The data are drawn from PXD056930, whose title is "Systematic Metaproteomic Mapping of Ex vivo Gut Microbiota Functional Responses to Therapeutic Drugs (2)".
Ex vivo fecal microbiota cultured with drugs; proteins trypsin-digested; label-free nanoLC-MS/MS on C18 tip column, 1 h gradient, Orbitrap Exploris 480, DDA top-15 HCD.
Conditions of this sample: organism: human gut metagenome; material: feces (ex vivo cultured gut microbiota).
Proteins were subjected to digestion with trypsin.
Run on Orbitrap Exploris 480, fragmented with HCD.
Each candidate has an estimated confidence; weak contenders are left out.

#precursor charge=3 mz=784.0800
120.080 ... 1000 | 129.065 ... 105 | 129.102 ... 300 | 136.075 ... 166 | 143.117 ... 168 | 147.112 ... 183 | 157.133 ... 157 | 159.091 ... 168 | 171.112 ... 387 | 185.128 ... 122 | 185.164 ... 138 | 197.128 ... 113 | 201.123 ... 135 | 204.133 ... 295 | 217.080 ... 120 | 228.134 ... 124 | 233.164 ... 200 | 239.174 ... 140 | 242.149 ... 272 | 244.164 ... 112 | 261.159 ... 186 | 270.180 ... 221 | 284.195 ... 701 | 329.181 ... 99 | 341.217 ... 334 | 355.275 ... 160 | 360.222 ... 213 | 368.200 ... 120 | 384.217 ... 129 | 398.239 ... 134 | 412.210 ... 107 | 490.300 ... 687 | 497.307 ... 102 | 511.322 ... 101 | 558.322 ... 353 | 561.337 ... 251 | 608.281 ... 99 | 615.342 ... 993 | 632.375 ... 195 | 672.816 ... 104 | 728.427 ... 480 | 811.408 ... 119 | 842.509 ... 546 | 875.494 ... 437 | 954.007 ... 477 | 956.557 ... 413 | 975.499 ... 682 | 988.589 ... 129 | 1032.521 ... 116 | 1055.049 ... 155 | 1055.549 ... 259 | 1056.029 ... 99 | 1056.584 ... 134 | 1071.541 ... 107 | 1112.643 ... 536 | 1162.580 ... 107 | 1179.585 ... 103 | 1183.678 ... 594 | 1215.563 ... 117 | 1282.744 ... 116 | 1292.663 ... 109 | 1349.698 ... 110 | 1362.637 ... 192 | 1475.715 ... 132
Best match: AGLSDPNRPYGSFLFLGPTGVGK
Confidence in the match: 0.99
Modified residues: none | Calculated monoisotopic mass: 2349.2117 Da | Cleavages seen: 14 of 22 | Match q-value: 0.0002 | Measured neutral mass: 2349.218 Da
What each peak is: [(120.080, "imm. F"), (615.342, "y7"), (728.427, "y8"), (954.007, "y18++"), (875.494, "y9"), (558.322, "y6"), (129.102, "y1-H2O"), (204.133, "y2"), (242.149, "b3"), (360.222, "y4"), (1362.637, "b13"), (147.112, "y1"), (136.075, "imm. Y"), (1475.715, "b14"), (368.200, "int(PNR)"), (811.408, "b8"), (1215.563, "b12"), (129.065, "b2"), (672.816, "b13-H2O++"), (329.181, "b4")]